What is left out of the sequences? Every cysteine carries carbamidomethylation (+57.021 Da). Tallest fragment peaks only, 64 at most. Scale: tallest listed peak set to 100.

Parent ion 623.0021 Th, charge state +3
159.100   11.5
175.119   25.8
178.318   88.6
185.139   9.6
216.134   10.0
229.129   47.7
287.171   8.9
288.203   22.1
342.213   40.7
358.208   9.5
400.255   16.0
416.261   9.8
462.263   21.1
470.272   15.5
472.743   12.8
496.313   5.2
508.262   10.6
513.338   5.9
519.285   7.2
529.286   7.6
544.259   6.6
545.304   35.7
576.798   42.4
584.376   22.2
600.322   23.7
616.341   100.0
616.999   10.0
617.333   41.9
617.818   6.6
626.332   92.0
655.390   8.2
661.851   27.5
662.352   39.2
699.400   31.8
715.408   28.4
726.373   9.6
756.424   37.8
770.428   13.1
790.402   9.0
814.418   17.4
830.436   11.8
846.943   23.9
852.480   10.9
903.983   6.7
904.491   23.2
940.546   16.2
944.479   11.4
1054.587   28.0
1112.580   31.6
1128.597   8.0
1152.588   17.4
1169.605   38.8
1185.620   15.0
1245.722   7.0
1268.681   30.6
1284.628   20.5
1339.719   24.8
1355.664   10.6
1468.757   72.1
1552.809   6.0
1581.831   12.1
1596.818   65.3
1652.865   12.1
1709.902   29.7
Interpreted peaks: y(1) +R 175.12, y(2) +L 288.20, y(3) +Q 416.26, y(4) +E 545.30, y(5) +A 616.34, y(6) +V 715.41, y(6)++ 358.21, y(7) +D 830.44, y(8) +N 944.48, y(8)++ 472.74, y(9)++ +A 508.26, y(10) +L 1128.60, y(11) +G 1185.62, z(1) +R 159.10, z(4) +EQL 529.29, z(5) +A 600.32, z(7) +DV 814.42, z(10) +LAN 1112.58, z(12) +DG 1284.63, z(13) +A 1355.66, z(15) +LL 1581.83, z(16) +A 1652.87, b(5) 496.31, b(9) 852.48, b(12) +AND 1152.59, c(2) +TP 216.13, c(3) +A 287.17, c(4) +L 400.26, c(5) +L 513.34, c(6) +A 584.38, c(7) +D 699.40, c(8) +G 756.42, c(10) +LA 940.55, c(11) +N 1054.59, c(12) +D 1169.61, c(13) +V 1268.68, c(14) +A 1339.72, c(15) +E 1468.76, c(16) +Q 1596.82, c(17) +L 1709.90, p-H2O+++ 617.00
Proposed sequence: TPALLADGLANDVAEQLR
Conf.: 0.99
Error: -0.1 ppm; Matched intensity: 61%; Bond coverage: 16 of 17; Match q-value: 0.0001; Neutral mass: 1865.984 Da; Stretches of unproven order: T1-P2

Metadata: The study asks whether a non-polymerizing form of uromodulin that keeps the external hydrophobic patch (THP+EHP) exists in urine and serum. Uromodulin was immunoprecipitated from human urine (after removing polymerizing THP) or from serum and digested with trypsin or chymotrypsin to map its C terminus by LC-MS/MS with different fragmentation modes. Experimental condition: organism: Homo sapiens; method: Orbitrap Fusion Lumos, trypsin digest, EThcD. The digest was prepared with trypsin. Fragmentation = EThcD.